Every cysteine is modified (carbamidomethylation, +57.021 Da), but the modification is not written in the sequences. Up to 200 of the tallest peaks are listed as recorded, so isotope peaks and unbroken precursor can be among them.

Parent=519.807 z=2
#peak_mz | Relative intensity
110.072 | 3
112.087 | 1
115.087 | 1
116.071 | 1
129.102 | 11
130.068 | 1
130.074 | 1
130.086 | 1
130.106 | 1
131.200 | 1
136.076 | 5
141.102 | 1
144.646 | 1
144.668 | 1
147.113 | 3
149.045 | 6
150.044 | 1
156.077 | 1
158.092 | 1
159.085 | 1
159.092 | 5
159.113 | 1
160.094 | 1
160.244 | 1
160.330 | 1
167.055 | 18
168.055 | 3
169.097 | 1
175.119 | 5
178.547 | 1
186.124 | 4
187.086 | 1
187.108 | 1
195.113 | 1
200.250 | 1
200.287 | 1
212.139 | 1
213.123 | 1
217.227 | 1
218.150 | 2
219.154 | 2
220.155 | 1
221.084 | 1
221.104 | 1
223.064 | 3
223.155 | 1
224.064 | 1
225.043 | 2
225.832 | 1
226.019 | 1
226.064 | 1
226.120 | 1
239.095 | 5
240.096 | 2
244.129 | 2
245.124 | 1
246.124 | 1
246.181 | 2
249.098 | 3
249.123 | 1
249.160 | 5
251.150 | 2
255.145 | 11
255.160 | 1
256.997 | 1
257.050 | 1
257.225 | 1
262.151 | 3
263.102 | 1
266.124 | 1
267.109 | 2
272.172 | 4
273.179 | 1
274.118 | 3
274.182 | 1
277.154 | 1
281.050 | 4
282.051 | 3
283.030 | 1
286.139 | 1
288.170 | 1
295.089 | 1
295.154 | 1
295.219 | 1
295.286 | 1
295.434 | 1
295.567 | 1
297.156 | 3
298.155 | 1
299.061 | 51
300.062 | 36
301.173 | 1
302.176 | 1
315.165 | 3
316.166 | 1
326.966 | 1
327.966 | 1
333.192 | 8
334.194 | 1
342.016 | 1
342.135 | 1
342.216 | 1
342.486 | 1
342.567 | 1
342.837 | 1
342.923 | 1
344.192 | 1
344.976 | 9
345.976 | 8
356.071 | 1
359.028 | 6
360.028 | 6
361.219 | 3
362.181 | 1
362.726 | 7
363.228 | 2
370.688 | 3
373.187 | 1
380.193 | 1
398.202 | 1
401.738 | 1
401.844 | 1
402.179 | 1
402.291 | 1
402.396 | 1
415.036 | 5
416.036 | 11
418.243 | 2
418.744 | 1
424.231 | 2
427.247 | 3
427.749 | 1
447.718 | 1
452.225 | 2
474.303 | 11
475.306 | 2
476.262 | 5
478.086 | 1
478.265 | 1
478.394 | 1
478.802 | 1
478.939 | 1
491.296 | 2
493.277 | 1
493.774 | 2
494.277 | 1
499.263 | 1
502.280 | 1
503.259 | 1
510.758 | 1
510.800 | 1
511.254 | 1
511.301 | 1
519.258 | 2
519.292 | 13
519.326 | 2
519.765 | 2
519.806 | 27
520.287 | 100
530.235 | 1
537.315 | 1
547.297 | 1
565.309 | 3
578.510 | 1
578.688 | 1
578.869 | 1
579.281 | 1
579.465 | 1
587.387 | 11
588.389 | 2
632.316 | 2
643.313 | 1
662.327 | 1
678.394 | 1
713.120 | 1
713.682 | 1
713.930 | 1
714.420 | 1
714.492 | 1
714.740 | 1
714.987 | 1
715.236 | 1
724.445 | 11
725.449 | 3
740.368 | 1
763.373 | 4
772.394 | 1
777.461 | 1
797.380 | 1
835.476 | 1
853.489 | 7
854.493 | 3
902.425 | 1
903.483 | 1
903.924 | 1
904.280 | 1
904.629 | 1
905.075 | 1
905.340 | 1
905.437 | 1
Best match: GKEHLLVSR (prob. 99%)
Molecular formula: C45H79N15O13
Backbone bonds with an ion: 8 of 8
From protein: rRNA 2'-O-methyltransferase fibrillarin (A0A0F7SJM5)
Organism: Phaffia rhodozyma
Neutral mass: 1037.599 Da
Assignments: 175.119 [y1 +R]; 262.151 [y2 +S]; 361.219 [y3 +V]; 474.303 [y4 +L]; 587.387 [y5 +L]; 724.445 [y6 +H]; 362.726 [y6²⁺]; 853.489 [y7 +E]; 427.247 [y7²⁺]; 491.296 [y8²⁺ +K]; 186.124 [b2 +GK]; 315.165 [b3 +E]; 452.225 [b4 +H]; 565.309 [b5 +L]; 678.394 [b6 +L]; 777.461 [b7 +V]; 158.092 [y1-NH3]; 245.124 [y2-NH3]; 344.192 [y3-NH3]; 835.476 [y7-H2O]; 418.243 [y7-H2O²⁺]; 169.097 [b2-NH3]; 297.156 [b3-H2O]; 547.297 [b5-H2O]; 424.231 [a4]; 537.315 [a5]; 510.800 [parent-H2O²⁺]; 519.806 [parent²⁺]; 362.181 [internal EHL-H2O]; 380.193 [internal EHL]; 493.277 [internal EHLL]; 110.072 [Imm-H]; 112.087 [Imm-R-NH3]; 316.166 [b3 13C]; 363.228 [y6²⁺ 13C]; 418.744 [y7-H2O²⁺ 13C]; 427.749 [y7²⁺ 13C]; 475.306 [y4 13C]; 511.301 [parent-H2O²⁺ 13C]; 588.389 [y5 13C]; 725.449 [y6 13C]; 854.493 [y7 13C]

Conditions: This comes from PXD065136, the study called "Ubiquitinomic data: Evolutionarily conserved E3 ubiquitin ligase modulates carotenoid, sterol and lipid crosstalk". The sample derives from Phaffia rhodozyma. Sample conditions: strain: CBS 6938; genotype: wild type; material: cells; time: 12 h culture; extract: K-ε-GG ubiquitin remnant peptide enrichment. The proteins underwent trypsin digestion. Spectra from Q Exactive HF-X, fragmentation method HCD.